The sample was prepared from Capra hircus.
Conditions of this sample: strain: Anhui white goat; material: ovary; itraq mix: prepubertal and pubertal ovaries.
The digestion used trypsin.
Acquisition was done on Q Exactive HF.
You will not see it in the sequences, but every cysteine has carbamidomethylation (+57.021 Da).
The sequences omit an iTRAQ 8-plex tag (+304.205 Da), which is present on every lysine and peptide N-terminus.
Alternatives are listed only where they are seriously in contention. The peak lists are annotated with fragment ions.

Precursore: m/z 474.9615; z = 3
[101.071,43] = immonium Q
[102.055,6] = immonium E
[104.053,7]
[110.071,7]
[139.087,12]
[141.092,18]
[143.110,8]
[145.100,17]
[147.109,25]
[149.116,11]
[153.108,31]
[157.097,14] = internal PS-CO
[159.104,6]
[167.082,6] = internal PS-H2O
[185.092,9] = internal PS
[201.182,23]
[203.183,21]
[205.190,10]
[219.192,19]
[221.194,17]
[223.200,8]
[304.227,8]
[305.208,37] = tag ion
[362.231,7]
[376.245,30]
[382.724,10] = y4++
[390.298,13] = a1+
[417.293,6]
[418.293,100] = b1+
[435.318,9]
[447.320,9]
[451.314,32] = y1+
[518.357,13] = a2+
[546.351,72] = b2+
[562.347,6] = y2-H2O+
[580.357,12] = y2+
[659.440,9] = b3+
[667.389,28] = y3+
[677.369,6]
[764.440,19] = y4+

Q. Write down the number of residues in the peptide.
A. Residue count: 7.

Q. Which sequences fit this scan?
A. IQLPSEK (0.99)

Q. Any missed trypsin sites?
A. It has none.

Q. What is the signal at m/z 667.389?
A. That's y3+ at m/z 667.389, in other words the last 3 residues (SEK), charge 1+.

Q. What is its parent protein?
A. Gamma-aminobutyric acid receptor-associated protein-like 2 (A0A8C2XXN6), residues 125 to 131 (shared; other genes: 2).